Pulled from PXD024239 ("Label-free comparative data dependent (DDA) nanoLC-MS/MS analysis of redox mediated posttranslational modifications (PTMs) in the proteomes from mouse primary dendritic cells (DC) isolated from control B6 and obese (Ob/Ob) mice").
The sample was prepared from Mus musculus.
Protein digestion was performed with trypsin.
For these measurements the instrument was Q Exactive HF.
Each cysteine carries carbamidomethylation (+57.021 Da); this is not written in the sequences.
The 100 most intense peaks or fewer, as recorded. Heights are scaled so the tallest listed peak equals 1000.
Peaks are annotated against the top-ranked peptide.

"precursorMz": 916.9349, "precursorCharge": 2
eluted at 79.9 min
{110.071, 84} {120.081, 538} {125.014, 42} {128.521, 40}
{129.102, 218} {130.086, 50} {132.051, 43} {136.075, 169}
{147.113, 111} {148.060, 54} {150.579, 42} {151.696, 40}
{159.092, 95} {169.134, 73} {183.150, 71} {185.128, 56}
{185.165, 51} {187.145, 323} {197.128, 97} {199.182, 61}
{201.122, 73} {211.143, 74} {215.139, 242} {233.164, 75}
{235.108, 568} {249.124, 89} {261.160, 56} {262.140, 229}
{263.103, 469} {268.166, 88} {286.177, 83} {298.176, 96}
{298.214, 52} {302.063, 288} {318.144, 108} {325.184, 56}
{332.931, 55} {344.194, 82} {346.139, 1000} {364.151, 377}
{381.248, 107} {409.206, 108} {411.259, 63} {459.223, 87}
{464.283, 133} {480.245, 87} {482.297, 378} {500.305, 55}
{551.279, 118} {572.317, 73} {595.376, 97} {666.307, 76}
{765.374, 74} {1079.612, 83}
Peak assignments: 147.11 = y1 | 262.14 = y2 | 409.21 = y3 | 480.25 = y4 | 551.28 = y5 | 666.31 = y6 | 765.37 = y7 | 263.10 = b2 | 364.15 = b3 | 129.10 = y1-H2O | 130.09 = y1-NH3 | 346.14 = b3-H2O | 459.22 = b4-H2O | 235.11 = a2 | 187.15 = int(TL-CO) | 197.13 = int(TL-H2O) | 215.14 = int(TL) | 233.16 = int(LF-CO) | 249.12 = int(FT) | 261.16 = int(LF) | 120.08 = immonium F
Proposed peptide: DFTLFTLDDVDAAFDK (99%)
Modifications: none
Chemical formula: C84H121N17O29
Backbone bonds with an ion: 9 of 15
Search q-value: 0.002
Protein: Cleavage and polyadenylation specificity factor subunit 2 (Cpsf2, O35218)
Protein's organism: Mus musculus
Measured neutral mass: 1831.855 Da
Peptide ends: one end was not made by the enzyme
Order not shown by the fragments: D1-F2, L4-D9